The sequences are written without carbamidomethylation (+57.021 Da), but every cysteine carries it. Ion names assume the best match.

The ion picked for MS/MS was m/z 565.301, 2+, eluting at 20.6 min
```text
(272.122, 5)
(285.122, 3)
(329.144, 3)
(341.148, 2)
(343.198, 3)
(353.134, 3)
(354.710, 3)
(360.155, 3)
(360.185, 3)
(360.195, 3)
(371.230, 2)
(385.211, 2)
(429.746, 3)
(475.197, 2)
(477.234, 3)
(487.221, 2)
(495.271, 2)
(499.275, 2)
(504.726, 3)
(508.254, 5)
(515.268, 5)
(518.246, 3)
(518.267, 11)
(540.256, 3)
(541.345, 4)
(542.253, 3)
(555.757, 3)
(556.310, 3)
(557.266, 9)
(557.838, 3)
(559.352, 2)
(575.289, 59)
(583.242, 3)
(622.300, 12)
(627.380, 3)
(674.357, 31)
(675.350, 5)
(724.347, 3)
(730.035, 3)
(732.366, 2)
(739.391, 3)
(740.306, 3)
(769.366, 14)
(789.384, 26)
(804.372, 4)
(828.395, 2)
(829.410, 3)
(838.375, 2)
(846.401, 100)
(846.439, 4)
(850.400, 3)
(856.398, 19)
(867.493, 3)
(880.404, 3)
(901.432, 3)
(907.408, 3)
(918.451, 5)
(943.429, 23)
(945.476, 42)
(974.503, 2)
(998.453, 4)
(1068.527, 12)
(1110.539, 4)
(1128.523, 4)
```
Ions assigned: [(360.195, "y3"), (518.267, "y5"), (575.289, "y6"), (674.357, "y7"), (789.384, "y8"), (846.401, "y9"), (945.476, "y10"), (828.395, "y9-H2O"), (272.122, "int(VGD)"), (329.144, "int(GDVG)"), (385.211, "int(LVGD)")]
First choice: ALVGDVGGTNAR [99%]
Modified residues: none; Molecular formula: C46H80N16O17; Calculated monoisotopic mass: 1128.5887 Da; Matched intensity: 56%; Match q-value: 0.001; Protein match: Glucokinase (glk, P0A6V9); Precursor neutral mass: 1128.587 Da; Termini: one end was not made by the enzyme

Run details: The study covers Saccharomyces cerevisiae and Escherichia coli str. K-12 substr. W3110. The sample: extract: newly synthesised protein eluate (amino acid-blocked streptavidin beads). Peptides were produced with trypsin as the protease. Which instrument? Bruker Daltonics timsTOF series.